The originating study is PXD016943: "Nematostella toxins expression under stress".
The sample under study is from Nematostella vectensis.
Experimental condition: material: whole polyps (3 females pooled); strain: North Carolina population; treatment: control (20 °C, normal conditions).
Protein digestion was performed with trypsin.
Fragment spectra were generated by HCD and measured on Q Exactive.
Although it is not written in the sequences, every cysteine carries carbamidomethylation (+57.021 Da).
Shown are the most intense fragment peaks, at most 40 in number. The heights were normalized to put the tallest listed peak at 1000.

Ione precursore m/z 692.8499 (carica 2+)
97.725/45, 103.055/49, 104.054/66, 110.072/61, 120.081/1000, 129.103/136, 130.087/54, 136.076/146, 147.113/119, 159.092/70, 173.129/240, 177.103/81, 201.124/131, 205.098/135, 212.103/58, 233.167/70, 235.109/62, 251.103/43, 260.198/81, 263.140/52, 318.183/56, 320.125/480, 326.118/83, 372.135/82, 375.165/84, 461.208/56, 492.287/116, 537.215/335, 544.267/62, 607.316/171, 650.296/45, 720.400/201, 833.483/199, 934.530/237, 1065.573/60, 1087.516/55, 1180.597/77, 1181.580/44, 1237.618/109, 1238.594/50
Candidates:
  FGDMTLIDTMLK 0.99
Elemental formula: C61H101N13O19S2 | Precursor mass error: +5.4 ppm | Bond coverage: 10 of 11 | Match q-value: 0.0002 | Protein match: Acetyl-CoA acetyltransferase, cytosolic (NEMVEDRAFT_v1g169195, A7SD67) | Position in protein: 139-150 | Species: Nematostella vectensis | Observed mass: 1383.685 Da | Order not shown by the fragments: T9-M10
Peak annotations:
104.054: immonium M
120.081: immonium F
129.103: y1-H2O
130.087: y1-NH3
147.113: y1
177.103: a2
205.098: b2
260.198: y2
320.125: b3
461.208: internal DMTL
492.287: y4
607.316: y5
720.400: y6
833.483: y7
934.530: y8
1065.573: y9
1180.597: y10
1237.618: y11
1238.594: b11